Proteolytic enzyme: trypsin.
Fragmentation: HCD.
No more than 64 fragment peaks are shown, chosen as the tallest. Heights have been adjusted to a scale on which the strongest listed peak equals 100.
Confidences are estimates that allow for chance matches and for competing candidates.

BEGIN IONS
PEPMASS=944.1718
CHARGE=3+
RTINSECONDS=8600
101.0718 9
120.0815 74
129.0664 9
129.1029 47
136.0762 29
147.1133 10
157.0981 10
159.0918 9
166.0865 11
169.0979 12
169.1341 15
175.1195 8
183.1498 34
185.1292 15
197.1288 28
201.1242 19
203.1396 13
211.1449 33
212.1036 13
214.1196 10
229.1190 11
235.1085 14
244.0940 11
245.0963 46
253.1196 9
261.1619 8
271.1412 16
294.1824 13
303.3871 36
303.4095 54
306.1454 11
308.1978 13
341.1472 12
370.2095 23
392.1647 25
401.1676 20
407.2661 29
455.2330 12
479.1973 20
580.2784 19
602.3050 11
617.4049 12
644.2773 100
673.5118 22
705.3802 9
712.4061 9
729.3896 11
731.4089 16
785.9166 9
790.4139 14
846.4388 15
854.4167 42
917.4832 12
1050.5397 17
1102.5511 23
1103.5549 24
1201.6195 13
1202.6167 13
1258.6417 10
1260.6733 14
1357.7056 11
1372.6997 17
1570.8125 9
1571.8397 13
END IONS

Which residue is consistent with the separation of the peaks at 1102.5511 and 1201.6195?
The gap is 99.0684, which matches valine (V), residue mass 99.0684.

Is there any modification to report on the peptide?
Affirmative: oxidation on M23.

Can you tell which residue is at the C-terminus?
F = phenylalanine.

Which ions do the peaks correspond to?
166.0865 y1, 253.1196 y2, 644.2773 y5, 854.4167 y7, 1050.5397 y9, 1260.6733 y11, 731.4089 b6, 846.4388 b7, 917.4832 b8, 1102.5511 b10, 1201.6195 b11, 1258.6417 b12, 1357.7056 b13, 1570.8125 b15, 785.9166 b15 2+, 235.1085 y2-H2O, 580.2784 y5-CH4SO, 790.4139 y7-CH4SO, 244.0940 int(DAG), 271.1412 int(GVN), 294.1824 int(PVP), 308.1978 int(PIP), 370.2095 int(VGVN), 392.1647 int(PM[+15.9949]F), 407.2661 int(VPIP), 455.2330 int(PLPM[+15.9949]), 479.1973 int(PM[+15.9949]FS), 602.3050 int(PLPM[+15.9949]F), 617.4049 int(PIPVPL), 101.0718 immonium Q, 120.0815 immonium F, 1103.5549 b10 M+1, 1202.6167 b11 M+1

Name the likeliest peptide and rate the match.
- KFVNEIDAGQVGVNVPIPVPLPM[+15.9949]FSF | 0.98

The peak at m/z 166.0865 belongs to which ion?
You are looking at y1 at m/z 166.0865, which corresponds to the last residue (F), charge 1+.

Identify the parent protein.
Probable methylmalonate-semialdehyde/malonate-semialdehyde dehydrogenase [acylating], mitochondrial (CG17896, Q7KW39), residues 445 to 470 (shared; other genes: 2).

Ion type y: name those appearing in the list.
y1, y2, y5, y7, y9 and y11.

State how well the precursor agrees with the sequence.
Theoretical m/z = 944.1665, thus error = +5.7 ppm.